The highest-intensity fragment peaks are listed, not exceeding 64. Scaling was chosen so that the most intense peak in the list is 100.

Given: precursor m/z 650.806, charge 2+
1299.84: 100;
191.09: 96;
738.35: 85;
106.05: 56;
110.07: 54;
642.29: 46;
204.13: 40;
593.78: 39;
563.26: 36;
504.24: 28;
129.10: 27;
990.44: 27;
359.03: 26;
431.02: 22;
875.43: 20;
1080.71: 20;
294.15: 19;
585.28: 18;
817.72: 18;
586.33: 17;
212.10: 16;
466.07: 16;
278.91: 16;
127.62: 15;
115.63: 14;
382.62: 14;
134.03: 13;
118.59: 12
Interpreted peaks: 204.13 y(2), 504.24 y(6), 738.35 y(8), 875.43 y(9), 990.44 y(10), 593.78 y(12)^2, 212.10 b(2), 563.26 b(5), 129.10 y(1)-18, 585.28 y(12)-17^2, 294.15 b(3)-17, 642.29 parent-17^2, 110.07 imm H
Candidate: NPVDHPHGGGEGK
Assignment confidence: 99%
Runners-up: none in contention
Mods: none | Formula: C54H81N19O19 | Theoretical neutral mass: 1299.5956 Da | Matched intensity: 50% | Bond coverage: 7 of 12 | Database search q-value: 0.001 | Taxon: Streptomyces rimosus | Cleavage: one end was not made by the enzyme

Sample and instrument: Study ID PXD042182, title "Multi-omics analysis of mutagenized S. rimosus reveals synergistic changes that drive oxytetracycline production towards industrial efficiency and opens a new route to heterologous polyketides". Sample from Streptomyces rimosus subsp. rimosus. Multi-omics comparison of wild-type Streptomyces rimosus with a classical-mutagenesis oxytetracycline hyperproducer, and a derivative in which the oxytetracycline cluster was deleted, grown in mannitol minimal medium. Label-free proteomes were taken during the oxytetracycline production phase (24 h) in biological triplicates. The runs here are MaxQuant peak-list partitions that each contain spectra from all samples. Sample conditions: material: cells. The enzyme used for digestion was trypsin. Spectrometer: Q Exactive HF. Where isotope peaks gave a fragment's charge, it was converted to its singly charged m/z.